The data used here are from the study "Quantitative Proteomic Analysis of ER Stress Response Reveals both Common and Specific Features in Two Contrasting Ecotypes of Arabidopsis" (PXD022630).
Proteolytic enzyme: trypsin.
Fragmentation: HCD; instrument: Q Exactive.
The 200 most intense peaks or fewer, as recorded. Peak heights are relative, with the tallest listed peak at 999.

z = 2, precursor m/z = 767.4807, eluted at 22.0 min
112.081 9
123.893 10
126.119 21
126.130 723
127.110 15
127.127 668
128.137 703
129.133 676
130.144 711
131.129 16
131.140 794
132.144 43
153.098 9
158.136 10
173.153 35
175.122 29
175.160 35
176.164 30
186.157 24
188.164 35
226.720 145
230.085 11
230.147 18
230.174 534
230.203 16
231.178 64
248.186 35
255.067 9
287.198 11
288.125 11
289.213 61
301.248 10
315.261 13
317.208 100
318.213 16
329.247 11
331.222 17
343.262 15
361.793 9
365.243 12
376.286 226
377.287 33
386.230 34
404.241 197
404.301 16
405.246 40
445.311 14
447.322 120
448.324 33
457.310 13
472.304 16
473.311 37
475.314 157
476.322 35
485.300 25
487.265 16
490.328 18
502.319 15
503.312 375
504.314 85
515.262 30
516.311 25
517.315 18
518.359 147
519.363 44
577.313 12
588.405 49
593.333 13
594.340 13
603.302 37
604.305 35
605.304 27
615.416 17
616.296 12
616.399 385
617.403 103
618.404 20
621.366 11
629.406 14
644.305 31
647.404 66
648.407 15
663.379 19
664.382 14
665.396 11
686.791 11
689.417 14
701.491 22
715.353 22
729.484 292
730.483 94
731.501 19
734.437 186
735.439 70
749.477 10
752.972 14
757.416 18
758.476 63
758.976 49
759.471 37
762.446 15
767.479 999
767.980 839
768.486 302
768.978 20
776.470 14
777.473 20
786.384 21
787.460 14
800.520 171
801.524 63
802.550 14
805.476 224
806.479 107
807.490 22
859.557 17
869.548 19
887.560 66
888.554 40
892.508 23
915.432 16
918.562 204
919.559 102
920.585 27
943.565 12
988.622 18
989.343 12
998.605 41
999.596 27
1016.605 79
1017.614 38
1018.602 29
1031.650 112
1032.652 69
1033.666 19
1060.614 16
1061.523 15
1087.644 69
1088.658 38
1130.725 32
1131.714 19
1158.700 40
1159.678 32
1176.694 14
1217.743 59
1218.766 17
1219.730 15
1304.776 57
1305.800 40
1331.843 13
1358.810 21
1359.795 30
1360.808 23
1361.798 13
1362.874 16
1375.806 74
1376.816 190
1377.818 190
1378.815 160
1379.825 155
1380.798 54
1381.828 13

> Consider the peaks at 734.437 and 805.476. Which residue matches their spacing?
For a gap of 71.039, the match is alanine (A), with residue mass 71.037.

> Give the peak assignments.
376.286: y1 +K[+229.1629] | 447.322: y2 +A | 518.359: y3 +A | 647.404: y4 +E | 734.437: y5 +S | 805.476: y6 +A | 918.562: y7 +L | 1031.650: y8 +I | 1130.725: y9 +V | 1217.743: y10 +S | 317.208: b1 +[+229.1629]-S | 404.241: b2 +S | 503.312: b3 +V | 616.399: b4 +I | 729.484: b5 +L | 800.520: b6 +A | 887.560: b7 +S | 1016.605: b8 +E | 1087.644: b9 +A | 787.460: y6-18 | 386.230: b2-18 | 485.300: b3-18 | 869.548: b7-18 | 289.213: a1 | 475.314: a3 | 588.405: a4 | 701.491: a5 | 859.557: a7 | 758.476: parent-18^2 | 767.479: parent^2 | 288.125: internal ASE | 230.174: intact tag | 126.119: reporter | 126.130: reporter | 127.127: reporter | 128.137: reporter | 129.133: reporter | 130.144: reporter | 131.140: reporter | 132.144: reporter 13C | 231.178: intact tag 13C | 318.213: b1 13C | 377.287: y1 13C | 405.246: b2 13C | 448.324: y2 13C | 476.322: a3 13C | 504.314: b3 13C | 519.363: y3 13C | 617.403: b4 13C | 618.404: b4 13C2 | 648.407: y4 13C | 730.483: b5 13C | 735.439: y5 13C | 758.976: parent-18^2 13C | 759.471: parent-18^2 13C2 | 767.980: parent^2 13C | 768.486: parent^2 13C2 | 768.978: parent^2 13C3 | 801.524: b6 13C | 806.479: y6 13C | 807.490: y6 13C2 | 888.554: b7 13C | 919.559: y7 13C | 1017.614: b8 13C | 1018.602: b8 13C2 | 1032.652: y8 13C | 1033.666: y8 13C2 | 1088.658: b9 13C | 1131.714: y9 13C | 1218.766: y10 13C

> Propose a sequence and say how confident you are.
[+229.1629]-SSVILASEAAK[+229.1629] (99%)